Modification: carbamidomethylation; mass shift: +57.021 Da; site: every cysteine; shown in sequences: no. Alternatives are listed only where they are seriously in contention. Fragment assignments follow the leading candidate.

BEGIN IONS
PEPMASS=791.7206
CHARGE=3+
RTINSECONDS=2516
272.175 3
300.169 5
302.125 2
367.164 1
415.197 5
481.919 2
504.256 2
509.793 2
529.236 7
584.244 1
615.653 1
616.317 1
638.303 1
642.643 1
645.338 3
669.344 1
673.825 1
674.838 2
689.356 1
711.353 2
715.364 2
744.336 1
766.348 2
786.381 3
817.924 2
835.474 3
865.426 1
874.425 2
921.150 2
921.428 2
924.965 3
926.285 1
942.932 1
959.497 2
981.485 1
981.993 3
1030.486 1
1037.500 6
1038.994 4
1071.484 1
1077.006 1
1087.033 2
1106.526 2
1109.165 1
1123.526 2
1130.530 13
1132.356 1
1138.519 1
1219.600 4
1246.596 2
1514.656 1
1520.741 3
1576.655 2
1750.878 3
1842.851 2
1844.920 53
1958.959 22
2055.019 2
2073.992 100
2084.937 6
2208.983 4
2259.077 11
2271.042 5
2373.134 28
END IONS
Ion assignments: y7 = 921.428, y9 = 1106.526, y10 = 1219.600, y11^2 = 674.838, y13 = 1520.741, y15^2 = 874.425, y16 = 1844.920, y17 = 1958.959, y18 = 2073.992, y18^2 = 1037.500, y19^2 = 1130.530, b2 = 300.169, b3 = 415.197, b4 = 529.236, y15-18^2 = 865.426, a2 = 272.175, p = 2373.134
Assignment: IWDNPNLTAELNAYNPERDK
Assignment confidence: confident, 99%
Modifications: none; Calculated monoisotopic mass: 2372.1397 Da; Mass error: +0.1 ppm; Share of listed intensity explained: 72%; Bond coverage: 10 of 19; Source protein: Outer membrane protein, cobalt-zinc-cadmium efflux system (SAMN05444388_1216, A0A1M5VY65); Residues: 58-77; Species: Flavobacterium johnsoniae; Observed mass: 2372.140 Da; Stretches of unproven order: N6-L7, T8-A9, N12-A13, Y14-K20

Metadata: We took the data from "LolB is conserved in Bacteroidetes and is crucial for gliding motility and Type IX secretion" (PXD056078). The sample comes from Flavobacterium johnsoniae. Enzymatic digestion was performed using trypsin. Spectra from timsTOF Pro.